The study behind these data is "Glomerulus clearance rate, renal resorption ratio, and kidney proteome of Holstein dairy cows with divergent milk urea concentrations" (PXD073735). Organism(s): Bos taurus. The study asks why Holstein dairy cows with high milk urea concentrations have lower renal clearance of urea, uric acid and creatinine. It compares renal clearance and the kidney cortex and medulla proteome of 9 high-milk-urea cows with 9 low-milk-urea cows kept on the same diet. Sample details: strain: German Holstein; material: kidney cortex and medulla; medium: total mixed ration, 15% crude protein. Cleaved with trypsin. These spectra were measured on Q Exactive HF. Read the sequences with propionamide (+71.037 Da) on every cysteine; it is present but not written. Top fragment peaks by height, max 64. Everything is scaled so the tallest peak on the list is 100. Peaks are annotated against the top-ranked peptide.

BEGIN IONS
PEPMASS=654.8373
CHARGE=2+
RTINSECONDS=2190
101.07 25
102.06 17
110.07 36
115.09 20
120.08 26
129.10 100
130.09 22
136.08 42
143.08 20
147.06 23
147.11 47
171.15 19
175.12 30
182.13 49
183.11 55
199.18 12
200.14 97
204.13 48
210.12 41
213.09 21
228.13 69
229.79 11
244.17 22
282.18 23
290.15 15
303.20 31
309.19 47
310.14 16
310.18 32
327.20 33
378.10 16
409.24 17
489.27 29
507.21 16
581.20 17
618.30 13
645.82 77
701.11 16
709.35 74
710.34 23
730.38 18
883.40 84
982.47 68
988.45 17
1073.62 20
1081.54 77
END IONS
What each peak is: 101.07 [a1], 102.06 [imm(E)], 129.10 [y1-H2O], 130.09 [y1-NH3], 136.08 [imm(Y)], 147.11 [y1], 200.14 [a2], 204.13 [y2], 210.12 [b2-H2O], 228.13 [b2], 303.20 [y3], 309.19 [b3-H2O], 310.18 [b3-NH3], 327.20 [b3], 409.24 [b4-NH3], 489.27 [y5], 645.82 [prec-H2O^2], 709.35 [y7], 883.40 [y8], 982.47 [y9], 988.45 [b9-H2O], 1081.54 [y10]
Assignment: QVVVCGYGEVGK, 99%
PTMs: only the fixed ones
Theoretical neutral mass: 1307.6544 Da
Mass error: +4.3 ppm
Explained intensity: 67%
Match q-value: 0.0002
Precursor neutral mass: 1307.660 Da